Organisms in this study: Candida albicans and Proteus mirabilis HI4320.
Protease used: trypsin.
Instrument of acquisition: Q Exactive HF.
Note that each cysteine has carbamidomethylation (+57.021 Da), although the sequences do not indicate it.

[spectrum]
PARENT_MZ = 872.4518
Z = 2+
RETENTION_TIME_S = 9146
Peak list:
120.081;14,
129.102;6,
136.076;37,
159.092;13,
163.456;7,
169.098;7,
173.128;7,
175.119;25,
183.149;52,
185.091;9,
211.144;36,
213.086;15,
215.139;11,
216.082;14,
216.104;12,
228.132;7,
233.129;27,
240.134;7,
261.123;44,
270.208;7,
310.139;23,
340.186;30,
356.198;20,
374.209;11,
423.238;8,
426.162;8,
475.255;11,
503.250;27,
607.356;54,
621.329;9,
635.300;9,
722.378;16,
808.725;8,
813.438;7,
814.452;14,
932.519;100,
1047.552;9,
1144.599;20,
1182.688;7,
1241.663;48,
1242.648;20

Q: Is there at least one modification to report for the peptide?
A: No reportable modification.

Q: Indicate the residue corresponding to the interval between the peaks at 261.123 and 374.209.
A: The gap is 113.086, which matches leucine or isoleucine (L/I), residue mass 113.084.

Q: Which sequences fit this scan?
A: YPIEPPDPIDAITFR
How sure: 99%
Other contenders: nothing close

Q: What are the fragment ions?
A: {"120.081": "imm F", "136.076": "imm Y", "175.119": "y1+", "183.149": "PI-CO internal", "185.091": "PD-CO internal", "211.144": "PI internal", "213.086": "PD internal", "215.139": "IT internal", "233.129": "a2+", "261.123": "b2+", "310.139": "PPD internal", "340.186": "PIE internal", "356.198": "b3-H2O+", "374.209": "b3+", "423.238": "y3+", "475.255": "a4+", "503.250": "b4+", "607.356": "y5+", "621.329": "y11++", "635.300": "PPDPID internal", "722.378": "y6+", "932.519": "y8+", "1047.552": "y9+", "1144.599": "y10+", "1241.663": "y11+"}

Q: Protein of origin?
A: Phage-related protein (PMI3496, B4F2R2, Proteus mirabilis), residues 52 to 66.

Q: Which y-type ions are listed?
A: y1, y3, y5, y6, y8, y9, y10 and y11.